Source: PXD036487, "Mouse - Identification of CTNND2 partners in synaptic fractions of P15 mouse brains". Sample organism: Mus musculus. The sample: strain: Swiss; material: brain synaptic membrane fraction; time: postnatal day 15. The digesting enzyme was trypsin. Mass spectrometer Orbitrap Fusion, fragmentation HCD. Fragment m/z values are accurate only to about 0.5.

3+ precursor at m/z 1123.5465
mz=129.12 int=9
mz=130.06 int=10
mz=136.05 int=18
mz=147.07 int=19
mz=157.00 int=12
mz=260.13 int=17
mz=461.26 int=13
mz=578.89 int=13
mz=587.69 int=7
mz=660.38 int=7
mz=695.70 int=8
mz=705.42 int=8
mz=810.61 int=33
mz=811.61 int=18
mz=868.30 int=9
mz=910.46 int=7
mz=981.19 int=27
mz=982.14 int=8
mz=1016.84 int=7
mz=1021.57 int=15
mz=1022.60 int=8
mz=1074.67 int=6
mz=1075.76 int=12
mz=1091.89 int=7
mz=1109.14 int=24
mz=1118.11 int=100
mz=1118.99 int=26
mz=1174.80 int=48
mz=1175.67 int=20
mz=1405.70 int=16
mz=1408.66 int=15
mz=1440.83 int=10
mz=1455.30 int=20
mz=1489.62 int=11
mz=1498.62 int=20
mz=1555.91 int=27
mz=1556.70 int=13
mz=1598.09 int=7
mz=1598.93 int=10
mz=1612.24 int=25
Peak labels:
147.07,y1+ +K
260.13,y2+ +L
461.26,y4+ +SN
1021.57,y9+
695.70,y12++ +VLR
810.61,y14++ +TE
868.30,y15++ +D
981.19,y17++ +PE
1016.84,y18++ +A
910.46,b7+
587.69,b9++ +YT
1408.66,b11+ +YA
1174.80,b19++
1612.24,b27++
660.38,b10-H2O++
129.12,a1+ or y1-H2O+
130.06,y1-NH3+ or b2++
578.89,b9-H2O++ or y15+++
1489.62,b25-H2O++ or b25-NH3++
1498.62,b25++ or y25-H2O++
136.05,imm. Y
1022.60,y9+ isotope
Rank 1: RTPMFYNYTYAPEDTEVLRPYSNVSNLK
ID confidence: 0.90
PTMs: none
Monoisotopic mass: 3367.6183 Da
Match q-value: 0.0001
Source protein: Myotubularin-related protein 5 (Sbf1, Q6ZPE2)
Residues: 1563-1590
Neutral mass: 3367.618 Da
Order not shown by the fragments: R1-N7, Y8-T9, P12-E13, T15-E16, V17-R19, P20-V24, S25-N26